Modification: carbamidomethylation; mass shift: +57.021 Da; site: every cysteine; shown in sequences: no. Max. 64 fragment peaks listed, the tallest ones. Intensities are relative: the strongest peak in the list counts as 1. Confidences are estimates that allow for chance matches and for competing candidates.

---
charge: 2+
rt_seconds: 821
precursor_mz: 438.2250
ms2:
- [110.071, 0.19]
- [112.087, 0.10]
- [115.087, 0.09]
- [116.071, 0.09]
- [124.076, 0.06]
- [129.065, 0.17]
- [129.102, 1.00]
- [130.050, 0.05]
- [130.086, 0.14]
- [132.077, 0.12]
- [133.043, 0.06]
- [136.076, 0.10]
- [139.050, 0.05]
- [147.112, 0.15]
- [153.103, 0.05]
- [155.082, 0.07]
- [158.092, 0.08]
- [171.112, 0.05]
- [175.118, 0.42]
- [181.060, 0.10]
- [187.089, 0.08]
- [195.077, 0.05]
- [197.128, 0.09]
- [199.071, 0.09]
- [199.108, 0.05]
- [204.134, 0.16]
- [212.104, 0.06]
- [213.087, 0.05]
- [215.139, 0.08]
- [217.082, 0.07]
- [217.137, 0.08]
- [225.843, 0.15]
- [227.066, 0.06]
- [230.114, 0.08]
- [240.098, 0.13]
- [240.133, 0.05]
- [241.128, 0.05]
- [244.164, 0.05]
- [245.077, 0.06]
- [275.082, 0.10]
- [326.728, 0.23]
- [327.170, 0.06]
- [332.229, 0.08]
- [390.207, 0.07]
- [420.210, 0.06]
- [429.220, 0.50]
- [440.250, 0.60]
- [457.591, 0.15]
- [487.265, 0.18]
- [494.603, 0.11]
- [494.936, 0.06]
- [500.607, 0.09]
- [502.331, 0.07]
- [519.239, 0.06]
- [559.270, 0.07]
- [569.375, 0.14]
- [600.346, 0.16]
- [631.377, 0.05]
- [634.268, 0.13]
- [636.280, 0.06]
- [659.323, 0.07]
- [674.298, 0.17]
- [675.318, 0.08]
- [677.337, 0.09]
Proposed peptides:
1) EDEGLKGK - 0.85
Intensity explained: 29%
Bond coverage: 5 of 7
Species: Homo sapiens
Neutral mass: 874.435 Da
Peak identities: y1-H2O 129.102 | precursor-H2O^2 429.220 | y2 204.134 | y1 147.112 | y1-NH3 130.086 | y3 332.229 | a2 217.082 | y5 502.331 | b2-H2O 227.066 | b2 245.077 | y6 631.377

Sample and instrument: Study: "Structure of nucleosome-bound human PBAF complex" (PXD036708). Source species: Homo sapiens. Digestion of the proteins employed trypsin. Acquisition details: instrument Q Exactive, fragmentation HCD.